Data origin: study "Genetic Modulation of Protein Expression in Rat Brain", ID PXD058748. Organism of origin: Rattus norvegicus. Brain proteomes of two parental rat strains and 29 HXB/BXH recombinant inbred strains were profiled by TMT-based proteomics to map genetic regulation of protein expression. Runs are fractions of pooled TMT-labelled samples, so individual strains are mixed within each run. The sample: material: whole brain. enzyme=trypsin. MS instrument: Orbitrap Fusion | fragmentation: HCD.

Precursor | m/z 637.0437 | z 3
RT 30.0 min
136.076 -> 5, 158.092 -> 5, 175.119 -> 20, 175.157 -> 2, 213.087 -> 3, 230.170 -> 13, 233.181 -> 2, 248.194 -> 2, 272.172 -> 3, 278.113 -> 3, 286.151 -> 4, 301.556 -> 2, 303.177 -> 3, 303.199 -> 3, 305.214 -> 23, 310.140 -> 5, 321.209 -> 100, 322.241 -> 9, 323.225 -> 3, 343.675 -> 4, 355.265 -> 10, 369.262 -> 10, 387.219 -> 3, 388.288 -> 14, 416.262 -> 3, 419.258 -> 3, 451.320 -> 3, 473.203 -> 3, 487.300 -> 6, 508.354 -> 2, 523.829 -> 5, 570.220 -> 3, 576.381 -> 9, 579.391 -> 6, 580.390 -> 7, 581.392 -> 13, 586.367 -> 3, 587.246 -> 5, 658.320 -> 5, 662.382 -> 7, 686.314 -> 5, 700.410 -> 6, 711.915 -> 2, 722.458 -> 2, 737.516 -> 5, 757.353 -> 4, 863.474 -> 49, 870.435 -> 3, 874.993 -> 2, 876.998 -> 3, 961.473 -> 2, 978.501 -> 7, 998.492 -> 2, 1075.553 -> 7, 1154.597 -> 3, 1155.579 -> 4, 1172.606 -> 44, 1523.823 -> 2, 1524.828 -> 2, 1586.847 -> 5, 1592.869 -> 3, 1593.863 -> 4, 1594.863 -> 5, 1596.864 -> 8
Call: [TMTpro]-K[TMTpro]PPDYNVALQR
ID confidence: 99%
Competing matches: none
PTMs: a TMTpro tag on the N-terminus and a TMTpro tag on K1
Theoretical neutral mass: 1908.1078 Da
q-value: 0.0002
Protein's organism: Rattus norvegicus
Fragment assignments:
136.076 -> 5 (Imm-Y), 158.092 -> 5 (y1-NH3), 175.119 -> 20 (y1), 175.157 -> 2 (?), 213.087 -> 3 (?), 230.170 -> 13 (?), 233.181 -> 2 (?), 248.194 -> 2 (?), 272.172 -> 3 (?), 278.113 -> 3 (?), 286.151 -> 4 (y2-NH3), 301.556 -> 2 (?), 303.177 -> 3 (y2), 303.199 -> 3 (?), 305.214 -> 23 (intact tag), 310.140 -> 5 (internal-PPD), 321.209 -> 100 (?), 322.241 -> 9 (?), 323.225 -> 3 (?), 343.675 -> 4 (?), 355.265 -> 10 (?), 369.262 -> 10 (b1^2), 387.219 -> 3 (?), 388.288 -> 14 (?), 416.262 -> 3 (y3), 419.258 -> 3 (?), 451.320 -> 3 (?), 473.203 -> 3 (internal-PPDY), 487.300 -> 6 (y4), 508.354 -> 2 (?), 523.829 -> 5 (b4^2), 570.220 -> 3 (?), 576.381 -> 9 (?), 579.391 -> 6 (?), 580.390 -> 7 (?), 581.392 -> 13 (?), 586.367 -> 3 (y5), 587.246 -> 5 (internal-PPDYN), 658.320 -> 5 (?), 662.382 -> 7 (b6^2), 686.314 -> 5 (internal-PPDYNV), 700.410 -> 6 (y6), 711.915 -> 2 (b7^2), 722.458 -> 2 (?), 737.516 -> 5 (b1), 757.353 -> 4 (?), 863.474 -> 49 (y7), 870.435 -> 3 (?), 874.993 -> 2 (?), 876.998 -> 3 (?), 961.473 -> 2 (y8-NH3), 978.501 -> 7 (y8), 998.492 -> 2 (?), 1075.553 -> 7 (y9), 1154.597 -> 3 (y10-H2O), 1155.579 -> 4 (y10-NH3), 1172.606 -> 44 (y10), 1523.823 -> 2 (?), 1524.828 -> 2 (?), 1586.847 -> 5 (?), 1592.869 -> 3 (?), 1593.863 -> 4 (?), 1594.863 -> 5 (?), 1596.864 -> 8 (?)